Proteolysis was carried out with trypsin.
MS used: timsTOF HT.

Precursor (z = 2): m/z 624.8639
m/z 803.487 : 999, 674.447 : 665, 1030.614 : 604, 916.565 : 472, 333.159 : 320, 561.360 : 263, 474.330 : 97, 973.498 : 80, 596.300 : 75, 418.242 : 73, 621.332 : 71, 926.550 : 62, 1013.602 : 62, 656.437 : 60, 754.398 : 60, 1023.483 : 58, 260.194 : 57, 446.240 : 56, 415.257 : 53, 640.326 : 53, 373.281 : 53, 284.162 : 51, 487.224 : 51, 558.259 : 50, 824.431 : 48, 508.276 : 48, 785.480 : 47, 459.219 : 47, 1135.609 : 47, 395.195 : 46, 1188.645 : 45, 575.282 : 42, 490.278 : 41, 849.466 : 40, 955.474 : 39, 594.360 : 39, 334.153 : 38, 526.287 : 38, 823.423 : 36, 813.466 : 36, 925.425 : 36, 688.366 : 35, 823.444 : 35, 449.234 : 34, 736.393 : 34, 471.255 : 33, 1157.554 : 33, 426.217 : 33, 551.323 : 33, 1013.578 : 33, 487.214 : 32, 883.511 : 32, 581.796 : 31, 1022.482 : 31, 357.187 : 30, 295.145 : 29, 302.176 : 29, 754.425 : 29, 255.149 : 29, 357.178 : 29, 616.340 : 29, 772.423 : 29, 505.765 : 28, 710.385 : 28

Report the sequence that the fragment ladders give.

The neutral mass of the precursor (m/z 624.8639, 2+) is 1247.713 Da.

y-ion ladder, read starting at the C-terminus, from H2O plus a proton (19.018):
y2 260.194: +241.176 = tentatively K + L/I, order unknown
y3 373.281: +113.087 = L/I
y4 474.330: +101.049 = T
y5 561.360: +87.030 = S
y6 674.447: +113.087 = L/I
y7 803.487: +129.040 = E
y8 916.565: +113.078 = L/I
y9 1030.614: +114.049 = N
Beyond the last y ion, up to the whole peptide (MH+): 218.11 = tentatively A + F, order unknown

We read the b series from the N-terminus, starting from a proton (1.007):
b 333.159: +332.152 = an open gap
b 446.240: +113.081 = L/I
b 575.282: +129.042 = E
b 688.366: +113.084 = L/I

What the steps support is [gap 218.11]NLELSTL[gap 241.176]; they leave the rest open. Mass does not tell L from I, so L stands for either.

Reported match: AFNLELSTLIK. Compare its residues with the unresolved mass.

AF weighs 218.106, for the gap of 218.11.
IK weighs 241.179, for the gap of 241.176.
Whole peptide: calculated 1247.713 Da, measured 1247.713.

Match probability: 99%
Fragment assignments: 260.194 y_2 | 333.159 b_3 | 357.178 NLE internal | 373.281 y_3 | 415.257 LSTL internal | 418.242 a_4 | 446.240 b_4 | 474.330 y_4 | 558.259 b_5-NH3 | 561.360 y_5 | 575.282 b_5 | 656.437 y_6-H2O | 674.447 y_6 | 688.366 b_6 | 785.480 y_7-H2O | 803.487 y_7 | 916.565 y_8 | 1013.578 y_9-NH3 | 1030.614 y_9